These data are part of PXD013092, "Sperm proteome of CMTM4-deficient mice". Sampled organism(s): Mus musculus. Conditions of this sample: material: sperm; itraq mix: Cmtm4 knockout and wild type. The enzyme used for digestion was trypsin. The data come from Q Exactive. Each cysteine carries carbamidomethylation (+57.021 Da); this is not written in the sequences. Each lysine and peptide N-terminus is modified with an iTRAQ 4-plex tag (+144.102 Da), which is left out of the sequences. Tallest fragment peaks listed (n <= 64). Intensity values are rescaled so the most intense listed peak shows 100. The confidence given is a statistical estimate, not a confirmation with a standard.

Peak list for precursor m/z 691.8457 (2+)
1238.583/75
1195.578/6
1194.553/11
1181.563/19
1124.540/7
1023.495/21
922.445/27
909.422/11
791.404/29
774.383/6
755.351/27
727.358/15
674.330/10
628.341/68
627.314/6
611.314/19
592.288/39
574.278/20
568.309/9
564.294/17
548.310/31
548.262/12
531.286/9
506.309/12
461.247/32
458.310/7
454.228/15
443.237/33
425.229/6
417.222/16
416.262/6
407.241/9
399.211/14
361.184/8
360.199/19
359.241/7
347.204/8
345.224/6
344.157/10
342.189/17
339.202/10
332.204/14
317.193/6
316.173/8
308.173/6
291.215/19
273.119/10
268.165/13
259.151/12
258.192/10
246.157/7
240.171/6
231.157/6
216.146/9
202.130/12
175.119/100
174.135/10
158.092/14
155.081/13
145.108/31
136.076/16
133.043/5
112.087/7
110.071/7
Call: GGTTMYPGIADR
Estimated probability: 0.50
Runners-up: GGTTMYPGLADR - 0.50
Leucine and isoleucine cannot be told apart here.
Neutral mass: 1381.677 Da
Peak annotations for the first candidate: y1 +R at 175.119, y3 +AD at 361.184, y5 +GI at 531.286, y6 +P at 628.341, y7 +Y at 791.404, y8 +M at 922.445, y9 +T at 1023.495, y10 +T at 1124.540, y11 +G at 1181.563, b1 +G at 202.130, b2 +G at 259.151, b3 +T at 360.199, b4 +T at 461.247, b5 +M at 592.288, b6 +Y at 755.351, b8 +PG at 909.422, y1-NH3 at 158.092, y2-NH3 at 273.119, y3-NH3 at 344.157, y6-NH3 at 611.314, y7-NH3 at 774.383, b3-H2O at 342.189, b4-H2O at 443.237, b5-H2O at 574.278, a1 at 174.135, a2 at 231.157, a3 at 332.204, a5 at 564.294, a6 at 727.358, int(PG) at 155.081, int(PGI) at 268.165, int(PGIA) at 339.202, int(PGIAD) at 454.228, Imm-R-NH3 at 112.087, Imm-Y at 136.076, tag ion at 145.108